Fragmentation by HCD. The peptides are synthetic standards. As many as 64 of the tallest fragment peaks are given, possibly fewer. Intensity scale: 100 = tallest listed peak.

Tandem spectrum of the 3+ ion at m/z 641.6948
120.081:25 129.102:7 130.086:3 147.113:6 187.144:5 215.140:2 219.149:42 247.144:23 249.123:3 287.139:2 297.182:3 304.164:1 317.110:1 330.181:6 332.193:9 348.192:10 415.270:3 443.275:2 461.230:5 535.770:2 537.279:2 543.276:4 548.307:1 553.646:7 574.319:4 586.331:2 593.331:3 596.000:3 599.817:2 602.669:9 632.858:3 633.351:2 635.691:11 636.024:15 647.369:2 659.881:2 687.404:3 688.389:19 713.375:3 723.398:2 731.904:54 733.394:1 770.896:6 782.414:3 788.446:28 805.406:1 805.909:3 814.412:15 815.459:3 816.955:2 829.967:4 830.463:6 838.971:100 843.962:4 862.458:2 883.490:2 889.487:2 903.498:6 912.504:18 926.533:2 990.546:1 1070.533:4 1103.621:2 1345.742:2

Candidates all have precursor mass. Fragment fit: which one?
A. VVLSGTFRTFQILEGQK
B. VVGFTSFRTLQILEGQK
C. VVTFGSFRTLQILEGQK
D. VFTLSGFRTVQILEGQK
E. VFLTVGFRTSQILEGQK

D, sequence VFTLSGFRTVQILEGQK. Per candidate, the matched b and y ions number 7 for A, 7 for B, 7 for C, 14 for D and 11 for E.

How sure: 0.99
Peak identities: 120.081 = imm. F, 129.102 = y1-18, 130.086 = y1-17, 147.113 = y1, 187.144 = TL-28 internal, 215.140 = TL internal, 219.149 = a2, 247.144 = b2, 249.123 = FT internal, 330.181 = b3-18, 332.193 = y3, 348.192 = b3, 548.307 = b5, 574.319 = y5, 635.691 = p-18(3+), 636.024 = p-17(3+), 659.881 = y11(2+), 687.404 = y6, 688.389 = y12(2+), 731.904 = y13(2+), 788.446 = y14(2+), 815.459 = y7, 829.967 = y15-18(2+), 830.463 = y15-17(2+), 838.971 = y15(2+), 903.498 = y16-18(2+), 912.504 = y16(2+)